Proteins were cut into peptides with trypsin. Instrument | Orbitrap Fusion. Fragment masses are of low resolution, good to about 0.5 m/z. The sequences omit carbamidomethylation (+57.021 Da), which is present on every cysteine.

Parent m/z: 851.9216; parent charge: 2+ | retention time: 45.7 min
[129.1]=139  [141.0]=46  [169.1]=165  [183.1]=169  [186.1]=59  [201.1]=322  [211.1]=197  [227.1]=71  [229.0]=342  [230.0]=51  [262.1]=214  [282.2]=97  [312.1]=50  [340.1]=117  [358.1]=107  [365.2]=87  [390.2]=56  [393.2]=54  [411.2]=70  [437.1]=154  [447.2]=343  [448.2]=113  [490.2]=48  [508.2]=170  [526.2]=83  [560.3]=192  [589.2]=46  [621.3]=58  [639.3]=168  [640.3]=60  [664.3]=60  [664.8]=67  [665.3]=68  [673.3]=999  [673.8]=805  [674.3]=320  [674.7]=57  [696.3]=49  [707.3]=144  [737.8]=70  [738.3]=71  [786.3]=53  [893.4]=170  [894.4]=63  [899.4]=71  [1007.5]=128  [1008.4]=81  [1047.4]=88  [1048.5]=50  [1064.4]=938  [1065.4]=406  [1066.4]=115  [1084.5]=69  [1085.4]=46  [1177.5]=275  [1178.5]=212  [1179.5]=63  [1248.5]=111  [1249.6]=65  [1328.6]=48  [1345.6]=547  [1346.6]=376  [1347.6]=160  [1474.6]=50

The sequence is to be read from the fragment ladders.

Precursor m/z = 851.9216, charge = 2+, neutral mass = 1701.829 Da.

y series, C-terminal end first, starting from the mass of water plus a proton (19.018):
y2 262.1: +243.1 = a gap, perhaps D + K/Q, or E + N, or G + W, or R + S
y3 390.2: +128.1 = K/Q
y4 447.2: +57.0 = G
y5 560.3: +113.1 = L/I
y6 707.3: +147.0 = F
y? 893.4: +186.1 = a gap, perhaps W, or A + D, or E + G, or S + V
y? 1007.5: +114.1 = N
y? 1064.4: +56.9 = G
y? 1177.5: +113.1 = L/I
y? 1248.5: +71.0 = A
y? 1345.6: +97.1 = P
y? 1474.6: +129.0 = E
What is left from the last y ion to MH+: 228.2 = a gap, perhaps D + L/I, or E + V, or M + P, or N + N

Reading from the N-terminal end, the b series starts at a proton (1.007):
b2 229.0: +228.0 = a gap, perhaps D + L/I, or E + V, or M + P, or N + N
b3 358.1: +129.1 = E
b5 526.2: +168.1 = a gap, perhaps A + P
b6 639.3: +113.1 = L/I
b7 696.3: +57.0 = G

Combined: <gap 228.0>EPALGN<gap 186.1>FLG(K/Q)<gap 243.1>. These steps give only the mass of each gap. L is written for L/I.

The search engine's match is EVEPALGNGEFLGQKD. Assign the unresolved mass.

228.0 = EV (calculated 228.111)
186.1 = GE (calculated 186.064)
243.1 = KD (calculated 243.122)
The peptide's calculated mass is 1701.821 Da.

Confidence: very strong, 99%
Fragment assignments: 262.1 is y2+ | 390.2 is y3+ | 447.2 is y4+ | 560.3 is y5+ | 707.3 is y6+ | 893.4 is y8+ | 1007.5 is y9+ | 1064.4 is y10+ | 1177.5 is y11+ | 589.2 is y11++ | 1248.5 is y12+ | 1345.6 is y13+ | 673.3 is y13++ | 1474.6 is y14+ | 738.3 is y14++ | 229.0 is b2+ | 358.1 is b3+ | 526.2 is b5+ | 639.3 is b6+ | 696.3 is b7+ | 1047.4 is y10-NH3+ | 1328.6 is y13-NH3+ | 664.3 is y13-H2O++ | 211.1 is b2-H2O+ | 340.1 is b3-H2O+ | 437.1 is b4-H2O+ | 508.2 is b5-H2O+ | 621.3 is b6-H2O+ | 201.1 is a2+ | 448.2 is y4+ isotope | 640.3 is b6+ isotope | 894.4 is y8+ isotope | 1008.4 is y9+ isotope | 1048.5 is y10-NH3+ isotope | 1065.4 is y10+ isotope | 1178.5 is y11+ isotope | 1249.6 is y12+ isotope | 1346.6 is y13+ isotope